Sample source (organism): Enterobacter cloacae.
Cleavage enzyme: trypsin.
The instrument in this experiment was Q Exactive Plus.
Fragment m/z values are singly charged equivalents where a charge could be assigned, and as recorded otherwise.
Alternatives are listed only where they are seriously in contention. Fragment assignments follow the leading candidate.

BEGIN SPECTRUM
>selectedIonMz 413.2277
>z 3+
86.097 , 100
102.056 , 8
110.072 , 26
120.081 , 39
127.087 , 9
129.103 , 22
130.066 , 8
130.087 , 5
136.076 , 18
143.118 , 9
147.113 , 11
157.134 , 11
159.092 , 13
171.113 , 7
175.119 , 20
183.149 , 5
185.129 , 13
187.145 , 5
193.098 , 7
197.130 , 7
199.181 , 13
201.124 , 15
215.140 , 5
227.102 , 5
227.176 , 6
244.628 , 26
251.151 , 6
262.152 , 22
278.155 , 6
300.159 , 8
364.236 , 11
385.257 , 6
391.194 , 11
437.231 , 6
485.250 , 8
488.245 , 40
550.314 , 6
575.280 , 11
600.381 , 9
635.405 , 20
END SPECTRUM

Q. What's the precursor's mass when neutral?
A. Evaluating 3 × (m/z − 1.00728) gives 1236.661 Da.

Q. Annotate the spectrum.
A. 86.097 [imm. L/I]; 102.056 [imm. E]; 110.072 [imm. H]; 159.092 [imm. W]; 175.119 [y1+]; 199.181 [a2+]; 201.124 [int(LS)]; 227.102 [int(PE)]; 227.176 [b2+]; 244.628 [y4++]; 251.151 [int(LH)]; 262.152 [y2+]; 364.236 [b3+]; 391.194 [y3+]; 437.231 [int(LHW)]; 488.245 [y4+]; 550.314 [b4+]; 575.280 [y5+]

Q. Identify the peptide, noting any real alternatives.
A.
1. LLHWLSPESR (99%)

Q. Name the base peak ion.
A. Ion imm. L/I is the peak at m/z 86.097: the immonium ion of leucine or isoleucine.

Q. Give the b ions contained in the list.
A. b2, b3 and b4.

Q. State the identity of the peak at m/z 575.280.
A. m/z 575.280: y5+, the last 5 residues (SPESR), charge 1+.

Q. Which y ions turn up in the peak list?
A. y1, y2, y3, y4 and y5.